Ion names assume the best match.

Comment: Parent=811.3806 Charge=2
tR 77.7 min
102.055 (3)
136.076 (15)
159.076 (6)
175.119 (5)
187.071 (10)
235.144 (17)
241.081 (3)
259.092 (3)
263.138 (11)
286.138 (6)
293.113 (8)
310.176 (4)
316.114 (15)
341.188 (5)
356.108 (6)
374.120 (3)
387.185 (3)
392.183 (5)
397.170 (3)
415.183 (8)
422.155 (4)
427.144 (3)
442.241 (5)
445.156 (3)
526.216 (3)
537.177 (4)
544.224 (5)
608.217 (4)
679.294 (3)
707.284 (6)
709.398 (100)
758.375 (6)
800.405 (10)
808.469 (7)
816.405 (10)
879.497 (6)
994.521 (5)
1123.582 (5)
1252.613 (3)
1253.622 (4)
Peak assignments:
175.119  y_1
816.405  y_7
263.138  b_2
392.183  b_3
707.284  b_6
415.183  y_3-NH3
235.144  a_2
679.294  a_6
286.138  internal-DAV
316.114  internal-EDA
356.108  internal-EED-H2O
374.120  internal-EED
422.155  internal-YEE
445.156  internal-EEDA
102.055  E immonium
136.076  Y immonium
Matches:
1. VYEEDAVP[Oxidation]GLTPC[Carbamidomethyl]R (40%)
Measured neutral mass: 1620.747 Da

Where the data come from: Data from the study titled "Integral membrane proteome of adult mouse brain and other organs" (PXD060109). Species of origin: Mus musculus. Conditions of this sample: genotype: wild type; material: heart; extract: integral membrane fraction (carbonate-extracted); time: adult. The digesting enzyme was trypsin.